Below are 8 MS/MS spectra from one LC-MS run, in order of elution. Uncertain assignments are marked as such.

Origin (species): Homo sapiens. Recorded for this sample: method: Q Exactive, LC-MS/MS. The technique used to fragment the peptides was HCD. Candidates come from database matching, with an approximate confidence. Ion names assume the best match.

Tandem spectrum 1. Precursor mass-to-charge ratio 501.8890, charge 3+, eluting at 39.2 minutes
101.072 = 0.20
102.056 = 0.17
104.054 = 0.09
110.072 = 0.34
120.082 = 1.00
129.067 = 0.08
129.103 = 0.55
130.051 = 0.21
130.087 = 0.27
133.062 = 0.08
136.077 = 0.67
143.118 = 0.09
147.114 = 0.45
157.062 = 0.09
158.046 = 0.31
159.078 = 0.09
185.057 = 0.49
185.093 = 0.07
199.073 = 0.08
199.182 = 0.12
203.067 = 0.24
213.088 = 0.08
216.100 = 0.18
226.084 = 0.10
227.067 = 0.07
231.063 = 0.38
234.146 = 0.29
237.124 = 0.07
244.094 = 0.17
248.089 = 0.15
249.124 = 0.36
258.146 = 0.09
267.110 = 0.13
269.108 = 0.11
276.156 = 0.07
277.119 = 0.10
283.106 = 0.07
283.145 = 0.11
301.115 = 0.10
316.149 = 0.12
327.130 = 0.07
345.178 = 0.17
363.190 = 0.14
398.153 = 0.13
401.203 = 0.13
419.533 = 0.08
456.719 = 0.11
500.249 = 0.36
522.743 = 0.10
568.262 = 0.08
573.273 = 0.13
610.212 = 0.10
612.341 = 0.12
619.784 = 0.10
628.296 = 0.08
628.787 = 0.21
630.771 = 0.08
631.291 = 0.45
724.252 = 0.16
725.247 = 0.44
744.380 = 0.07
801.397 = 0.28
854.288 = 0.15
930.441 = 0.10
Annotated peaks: 101.072 (immonium Q), 102.056 (immonium E), 104.054 (immonium M), 110.072 (immonium H), 129.103 (y1-H2O), 130.087 (y1-NH3), 147.114 (y1), 203.067 (a2), 231.063 (b2), 234.146 (y2), 283.106 (int(NEG-H2O)), 301.115 (int(NEG)), 316.149 (y5²⁺), 345.178 (y3-H2O), 363.190 (y3), 398.153 (int(MHE)), 401.203 (y7²⁺), 456.719 (y8-H2O²⁺), 500.249 (y4), 522.743 (y9²⁺), 573.273 (y10²⁺), 628.296 (y11-H2O²⁺), 628.787 (y11-NH3²⁺), 631.291 (y5), 744.380 (y6), 801.397 (y7), 930.441 (y8)
Sequence: N[Deamidated]DQTNEGIMHESK
How sure: 98%
Other contenders: n/a
PTMs: deamidation on N1 | Calculated monoisotopic mass: 1502.6307 Da | Precursor error: +9.6 ppm | Explained intensity: 47%

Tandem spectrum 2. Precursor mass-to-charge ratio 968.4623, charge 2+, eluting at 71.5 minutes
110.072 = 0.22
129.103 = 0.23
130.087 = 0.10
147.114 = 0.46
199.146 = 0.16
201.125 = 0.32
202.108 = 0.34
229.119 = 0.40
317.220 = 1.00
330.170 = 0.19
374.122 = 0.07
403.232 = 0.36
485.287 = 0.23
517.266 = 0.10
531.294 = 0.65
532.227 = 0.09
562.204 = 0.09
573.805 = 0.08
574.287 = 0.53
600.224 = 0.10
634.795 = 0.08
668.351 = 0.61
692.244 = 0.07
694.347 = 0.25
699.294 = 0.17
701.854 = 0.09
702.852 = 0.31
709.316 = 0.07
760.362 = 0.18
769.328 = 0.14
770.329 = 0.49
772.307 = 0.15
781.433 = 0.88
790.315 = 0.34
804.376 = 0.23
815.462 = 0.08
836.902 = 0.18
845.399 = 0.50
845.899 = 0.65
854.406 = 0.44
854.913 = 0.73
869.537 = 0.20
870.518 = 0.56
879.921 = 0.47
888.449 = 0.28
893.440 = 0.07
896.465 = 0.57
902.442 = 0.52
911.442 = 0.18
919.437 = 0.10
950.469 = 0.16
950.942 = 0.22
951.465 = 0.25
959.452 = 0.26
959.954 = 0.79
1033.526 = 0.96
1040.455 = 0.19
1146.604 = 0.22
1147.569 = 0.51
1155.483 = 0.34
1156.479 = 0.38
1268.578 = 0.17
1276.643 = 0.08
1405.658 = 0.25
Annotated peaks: 110.072 (immonium H), 201.125 (a2), 229.119 (b2), 330.170 (b3), 374.122 (int(DEE)), 403.232 (y3), 517.266 (y8²⁺), 531.294 (y4), 532.227 (b5), 573.805 (y9²⁺), 634.795 (b11²⁺), 668.351 (y5), 694.347 (y11-NH3²⁺), 702.852 (y11²⁺), 760.362 (y12²⁺), 772.307 (b7-H2O), 781.433 (y6), 790.315 (b7), 845.399 (b14²⁺), 845.899 (y14-NH3²⁺), 854.406 (y14²⁺), 854.913 (y14²⁺ iso1), 893.440 (b15-NH3²⁺), 896.465 (y7), 959.452 (parent-H2O²⁺), 959.954 (parent-NH3²⁺), 1033.526 (y8), 1040.455 (b9), 1146.604 (y9), 1155.483 (b10), 1156.479 (b10 iso1), 1268.578 (b11)
Sequence: VETSDEEIHDLHQRID
How sure: 99%
Other contenders: n/a
PTMs: none | Calculated monoisotopic mass: 1934.8970 Da | Precursor error: +6.7 ppm | Explained intensity: 58%

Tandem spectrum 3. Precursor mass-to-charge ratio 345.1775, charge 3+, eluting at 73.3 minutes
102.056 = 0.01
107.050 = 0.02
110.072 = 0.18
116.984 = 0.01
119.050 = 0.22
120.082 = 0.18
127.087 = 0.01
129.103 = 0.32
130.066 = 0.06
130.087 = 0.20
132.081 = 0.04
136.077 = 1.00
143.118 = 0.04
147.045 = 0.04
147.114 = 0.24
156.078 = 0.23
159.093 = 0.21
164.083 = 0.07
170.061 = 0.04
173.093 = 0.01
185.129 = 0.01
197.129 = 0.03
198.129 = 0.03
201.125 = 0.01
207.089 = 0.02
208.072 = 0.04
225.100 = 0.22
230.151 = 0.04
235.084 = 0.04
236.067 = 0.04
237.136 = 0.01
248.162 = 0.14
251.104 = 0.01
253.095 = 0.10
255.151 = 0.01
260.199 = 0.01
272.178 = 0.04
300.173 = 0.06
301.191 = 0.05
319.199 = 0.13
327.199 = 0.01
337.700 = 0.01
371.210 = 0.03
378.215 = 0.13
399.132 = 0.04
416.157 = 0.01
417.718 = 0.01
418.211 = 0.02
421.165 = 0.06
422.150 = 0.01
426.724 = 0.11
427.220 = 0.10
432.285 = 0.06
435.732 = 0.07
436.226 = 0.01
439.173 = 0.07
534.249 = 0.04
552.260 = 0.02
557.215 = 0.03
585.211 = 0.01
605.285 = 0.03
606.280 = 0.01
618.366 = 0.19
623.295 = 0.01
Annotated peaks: 110.072 (immonium H), 129.103 (y1-H2O), 130.087 (y1-NH3), 136.077 (immonium Y), 147.114 (y1), 159.093 (immonium W), 173.093 (int(AT)), 185.129 (int(LA)), 225.100 (int(N[Deamidated]H-CO)), 230.151 (y2-H2O), 248.162 (y2), 251.104 (a2), 253.095 (int(N[Deamidated]H)), 272.178 (int(WL-CO)), 300.173 (int(WL)), 301.191 (y3-H2O), 319.199 (y3), 371.210 (int(WLA)), 378.215 (y6²⁺), 399.132 (b3-NH3), 416.157 (b3), 426.724 (y7-H2O²⁺), 427.220 (y7-NH3²⁺), 432.285 (y4), 435.732 (y7²⁺), 439.173 (int(N[Deamidated]HW)), 552.260 (int(N[Deamidated]HWL)), 585.211 (b4-NH3), 618.366 (y5)
Sequence: YN[Deamidated]HWLATK
How sure: 99%
Other contenders: n/a
PTMs: deamidation on N2 | Calculated monoisotopic mass: 1032.5029 Da | Precursor error: +7.5 ppm | Explained intensity: 72%

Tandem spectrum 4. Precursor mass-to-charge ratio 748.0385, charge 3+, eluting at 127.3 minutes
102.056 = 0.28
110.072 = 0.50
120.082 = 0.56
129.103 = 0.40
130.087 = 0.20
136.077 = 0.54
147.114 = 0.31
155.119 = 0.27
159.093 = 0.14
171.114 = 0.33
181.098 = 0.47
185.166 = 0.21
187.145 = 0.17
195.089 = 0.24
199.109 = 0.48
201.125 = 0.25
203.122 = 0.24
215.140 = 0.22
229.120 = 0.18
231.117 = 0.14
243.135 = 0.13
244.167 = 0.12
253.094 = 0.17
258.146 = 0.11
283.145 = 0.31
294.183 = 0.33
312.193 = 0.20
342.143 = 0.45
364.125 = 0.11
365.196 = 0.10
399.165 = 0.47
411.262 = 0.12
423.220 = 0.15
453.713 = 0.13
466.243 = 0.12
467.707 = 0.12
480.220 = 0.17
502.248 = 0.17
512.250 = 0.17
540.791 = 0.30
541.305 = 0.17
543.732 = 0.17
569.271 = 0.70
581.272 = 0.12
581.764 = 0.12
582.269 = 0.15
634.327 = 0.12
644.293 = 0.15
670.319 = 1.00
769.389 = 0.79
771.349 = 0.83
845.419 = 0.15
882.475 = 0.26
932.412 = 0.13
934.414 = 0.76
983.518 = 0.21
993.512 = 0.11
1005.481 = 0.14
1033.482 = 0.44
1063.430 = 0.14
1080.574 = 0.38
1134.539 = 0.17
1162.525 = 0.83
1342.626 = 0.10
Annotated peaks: 102.056 (immonium E), 110.072 (immonium H), 136.077 (immonium Y), 171.114 (int(GL)), 181.098 (int(PT-H2O)), 187.145 (int(TI-CO)), 195.089 (int(GH)), 199.109 (int(PT)), 201.125 (int(VT)), 203.122 (a2), 215.140 (int(TI)), 229.120 (int(VE)), 231.117 (b2), 253.094 (int(HD)), 258.146 (int(VTG)), 294.183 (int(PTI-H2O)), 312.193 (int(PTI)), 342.143 (y3), 365.196 (int(GLGH)), 399.165 (y4), 411.262 (int(PTIV)), 467.707 (b8²⁺), 502.248 (b4), 512.250 (y5), 540.791 (y11²⁺), 569.271 (y6), 581.764 (b10²⁺), 582.269 (b5-NH3), 670.319 (y7), 769.389 (y8), 771.349 (b7), 882.475 (y9), 934.414 (b8), 983.518 (y10), 1005.481 (a9), 1033.482 (b9), 1080.574 (y11), 1162.525 (b10), 1342.626 (b12-H2O)
Sequence: VMDRPGN[Deamidated]YVEPTIVTGLGHDA
How sure: 99%
Other contenders: n/a
PTMs: deamidation on N7 | Calculated monoisotopic mass: 2241.0736 Da | Precursor error: +9.0 ppm | Explained intensity: 74%

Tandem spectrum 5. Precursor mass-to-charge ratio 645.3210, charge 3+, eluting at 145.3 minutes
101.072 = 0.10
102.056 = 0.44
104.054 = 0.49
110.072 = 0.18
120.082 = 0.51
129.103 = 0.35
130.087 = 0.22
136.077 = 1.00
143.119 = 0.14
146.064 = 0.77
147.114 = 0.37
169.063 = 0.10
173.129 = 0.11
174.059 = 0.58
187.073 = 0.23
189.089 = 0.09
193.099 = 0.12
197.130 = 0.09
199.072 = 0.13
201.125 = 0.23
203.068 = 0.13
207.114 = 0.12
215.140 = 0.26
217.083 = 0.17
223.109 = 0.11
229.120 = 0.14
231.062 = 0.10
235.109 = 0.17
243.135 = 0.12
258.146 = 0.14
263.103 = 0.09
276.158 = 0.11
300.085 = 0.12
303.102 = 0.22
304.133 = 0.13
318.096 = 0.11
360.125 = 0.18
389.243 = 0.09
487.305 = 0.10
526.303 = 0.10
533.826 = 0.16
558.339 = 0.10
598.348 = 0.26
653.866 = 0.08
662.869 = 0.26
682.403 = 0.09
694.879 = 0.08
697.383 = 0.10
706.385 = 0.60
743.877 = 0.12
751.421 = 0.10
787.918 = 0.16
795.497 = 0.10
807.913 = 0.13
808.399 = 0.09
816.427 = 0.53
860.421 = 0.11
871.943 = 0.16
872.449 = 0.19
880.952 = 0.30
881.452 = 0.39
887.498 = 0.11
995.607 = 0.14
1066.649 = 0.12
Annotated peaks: 102.056 (immonium E), 104.054 (immonium M), 110.072 (immonium H), 129.103 (y1-H2O), 130.087 (y1-NH3), 136.077 (immonium Y), 146.064 (a1), 147.114 (y1), 169.063 (int(EG-H2O)), 173.129 (int(SL-CO)), 174.059 (b1), 187.073 (int(EG)), 189.089 (int(SE-CO)), 199.072 (int(SE-H2O)), 201.125 (int(SL)), 215.140 (int(LE-CO)), 217.083 (int(SE)), 243.135 (int(LE)), 258.146 (y2-H2O), 276.158 (y2), 303.102 (b2), 360.125 (b3), 389.243 (y3), 526.303 (y4), 533.826 (y9²⁺), 598.348 (y10²⁺), 653.866 (y11-H2O²⁺), 662.869 (y11²⁺), 682.403 (y5), 697.383 (y12-H2O²⁺), 706.385 (y12²⁺), 787.918 (y13²⁺), 807.913 (y14-NH3²⁺), 816.427 (y14²⁺), 871.943 (y15-H2O²⁺), 872.449 (y15-H2O²⁺ iso1), 880.952 (y15²⁺), 881.452 (y15²⁺ iso1), 995.607 (y8), 1066.649 (y9)
Sequence: [Acetyl]-MEGYSEEASLLRHLEK
How sure: 99%
Other contenders: n/a
PTMs: acetylation on the N-terminus | Calculated monoisotopic mass: 1932.9251 Da | Precursor error: +8.3 ppm | Explained intensity: 77%

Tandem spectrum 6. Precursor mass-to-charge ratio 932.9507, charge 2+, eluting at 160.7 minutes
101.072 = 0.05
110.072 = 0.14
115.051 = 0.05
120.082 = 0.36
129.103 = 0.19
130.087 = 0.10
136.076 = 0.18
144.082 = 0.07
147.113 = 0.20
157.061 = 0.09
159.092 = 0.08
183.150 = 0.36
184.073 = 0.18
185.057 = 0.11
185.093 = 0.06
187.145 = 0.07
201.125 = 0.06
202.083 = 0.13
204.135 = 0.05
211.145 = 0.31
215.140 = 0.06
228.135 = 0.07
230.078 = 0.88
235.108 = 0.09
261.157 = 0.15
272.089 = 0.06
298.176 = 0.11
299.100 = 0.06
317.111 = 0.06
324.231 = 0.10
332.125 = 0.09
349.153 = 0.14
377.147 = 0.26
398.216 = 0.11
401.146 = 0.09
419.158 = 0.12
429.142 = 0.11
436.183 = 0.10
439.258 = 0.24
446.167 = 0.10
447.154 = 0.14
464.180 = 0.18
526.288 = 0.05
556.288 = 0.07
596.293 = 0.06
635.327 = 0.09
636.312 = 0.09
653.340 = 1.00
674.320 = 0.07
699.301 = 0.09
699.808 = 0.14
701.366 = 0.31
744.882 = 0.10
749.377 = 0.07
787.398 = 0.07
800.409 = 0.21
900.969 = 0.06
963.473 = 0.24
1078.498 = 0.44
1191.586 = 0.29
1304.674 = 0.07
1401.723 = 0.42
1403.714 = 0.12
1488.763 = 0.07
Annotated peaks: 110.072 (immonium H), 120.082 (immonium F), 129.103 (y1-H2O), 130.087 (y1-NH3), 136.076 (immonium Y), 147.113 (y1), 183.150 (int(PI-CO)), 185.093 (int(SP)), 202.083 (a2), 211.145 (int(PI)), 230.078 (b2), 235.108 (int(FS)), 261.157 (y2), 298.176 (int(SPI)), 324.231 (int(PII)), 349.153 (a3), 377.147 (b3), 398.216 (y3), 436.183 (a4), 439.258 (int(PIID)), 446.167 (b4-H2O), 447.154 (b4-NH3), 464.180 (b4), 556.288 (y5), 596.293 (y10²⁺), 635.327 (y6-H2O), 636.312 (y6-NH3), 653.340 (y6), 674.320 (b6), 701.366 (y12²⁺), 744.882 (y13²⁺), 787.398 (b7), 800.409 (y7), 963.473 (y8), 1078.498 (y9), 1191.586 (y10), 1304.674 (y11), 1401.723 (y12), 1488.763 (y13)
Sequence: NN[Deamidated]FSPIIDYFPGTHNK
How sure: 80%
Other contenders: N[Deamidated]NFSPIIDYFPGTHNK 20%
The site of the modification is ambiguous.

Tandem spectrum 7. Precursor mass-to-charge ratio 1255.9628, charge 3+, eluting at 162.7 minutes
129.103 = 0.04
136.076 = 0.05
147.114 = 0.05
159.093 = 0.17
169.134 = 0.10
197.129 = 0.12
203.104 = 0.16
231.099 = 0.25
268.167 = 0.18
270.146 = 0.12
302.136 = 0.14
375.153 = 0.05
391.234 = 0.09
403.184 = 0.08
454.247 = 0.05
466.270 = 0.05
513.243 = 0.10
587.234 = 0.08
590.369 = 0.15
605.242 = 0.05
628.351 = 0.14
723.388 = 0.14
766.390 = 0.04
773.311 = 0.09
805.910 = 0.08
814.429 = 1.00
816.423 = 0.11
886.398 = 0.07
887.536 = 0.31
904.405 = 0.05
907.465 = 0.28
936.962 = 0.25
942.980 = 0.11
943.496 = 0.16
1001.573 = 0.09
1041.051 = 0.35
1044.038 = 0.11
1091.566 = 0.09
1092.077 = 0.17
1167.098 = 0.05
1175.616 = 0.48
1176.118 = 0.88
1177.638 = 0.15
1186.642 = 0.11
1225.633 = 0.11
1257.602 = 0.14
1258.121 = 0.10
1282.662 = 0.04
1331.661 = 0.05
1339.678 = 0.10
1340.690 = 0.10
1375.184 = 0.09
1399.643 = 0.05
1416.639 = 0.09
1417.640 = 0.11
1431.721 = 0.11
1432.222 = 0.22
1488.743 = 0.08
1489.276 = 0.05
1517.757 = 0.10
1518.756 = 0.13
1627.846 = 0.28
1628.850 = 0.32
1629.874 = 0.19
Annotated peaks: 129.103 (y1-H2O), 147.114 (y1), 159.093 (immonium W), 169.134 (int(VP-CO)), 197.129 (int(VP)), 203.104 (a2), 231.099 (b2), 268.167 (int(VPA)), 270.146 (int(PAT)), 302.136 (b3), 375.153 (int(ATSD)), 403.184 (b4), 454.247 (int(PVAW)), 466.270 (int(PATPV)), 587.234 (b6-H2O), 590.369 (y5), 605.242 (b6), 773.311 (b7-H2O), 805.910 (y15-NH3²⁺), 814.429 (y15²⁺), 886.398 (b8-H2O), 887.536 (y8), 904.405 (b8), 907.465 (y16²⁺), 942.980 (y17²⁺), 1001.573 (y9), 1041.051 (y19²⁺), 1091.566 (y20²⁺), 1092.077 (y20²⁺ iso1), 1167.098 (y22-NH3²⁺), 1175.616 (y22²⁺), 1176.118 (y22²⁺ iso1), 1186.642 (y11), 1416.639 (b13), 1417.640 (b13 iso1), 1431.721 (y27²⁺), 1432.222 (y27²⁺ iso1), 1627.846 (y15), 1628.850 (y15 iso1)
Sequence: TEATSDWLNANNVPATPVAWPSQEGQNPSLSSIRK
How sure: 90%
Other contenders: n/a
PTMs: none | Calculated monoisotopic mass: 3764.8394 Da | Precursor error: +7.2 ppm | Explained intensity: 73%

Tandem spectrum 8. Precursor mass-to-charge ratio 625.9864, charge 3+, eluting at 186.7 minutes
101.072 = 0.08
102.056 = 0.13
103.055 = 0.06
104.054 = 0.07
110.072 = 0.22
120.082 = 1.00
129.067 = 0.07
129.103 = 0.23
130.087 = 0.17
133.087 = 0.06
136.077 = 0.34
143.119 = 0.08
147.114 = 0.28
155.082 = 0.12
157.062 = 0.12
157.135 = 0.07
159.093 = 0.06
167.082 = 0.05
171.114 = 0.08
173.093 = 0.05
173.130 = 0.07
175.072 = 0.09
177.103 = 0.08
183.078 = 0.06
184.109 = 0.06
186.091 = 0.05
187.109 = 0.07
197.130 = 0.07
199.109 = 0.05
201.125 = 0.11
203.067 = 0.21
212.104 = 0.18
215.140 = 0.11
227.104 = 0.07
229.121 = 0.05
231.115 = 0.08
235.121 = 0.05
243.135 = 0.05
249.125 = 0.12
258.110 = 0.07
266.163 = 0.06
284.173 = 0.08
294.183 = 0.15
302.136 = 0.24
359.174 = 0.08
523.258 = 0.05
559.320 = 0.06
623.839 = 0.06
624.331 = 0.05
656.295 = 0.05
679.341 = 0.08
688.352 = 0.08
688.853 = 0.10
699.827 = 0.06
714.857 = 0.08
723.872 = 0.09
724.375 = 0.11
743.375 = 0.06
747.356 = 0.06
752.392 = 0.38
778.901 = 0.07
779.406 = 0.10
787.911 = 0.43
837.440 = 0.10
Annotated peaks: 101.072 (immonium Q), 102.056 (immonium E), 110.072 (immonium H), 129.103 (y1-H2O), 130.087 (y1-NH3), 147.114 (y1), 175.072 (a2), 203.067 (b2), 258.110 (int(GAE)), 266.163 (y2-H2O), 284.173 (y2), 302.136 (b3), 523.258 (y4-H2O), 623.839 (y10²⁺), 688.352 (y11²⁺), 688.853 (y11²⁺ iso1), 723.872 (y12²⁺), 724.375 (y12²⁺ iso1), 743.375 (y13-H2O²⁺), 752.392 (y13²⁺), 778.901 (y14-H2O²⁺), 779.406 (y14-NH3²⁺), 787.911 (y14²⁺), 837.440 (y15²⁺)
Sequence: SDVAGAEALLDRHQEHK
How sure: 99%
Other contenders: n/a
PTMs: none | Calculated monoisotopic mass: 1874.9235 Da | Precursor error: +7.4 ppm | Explained intensity: 45%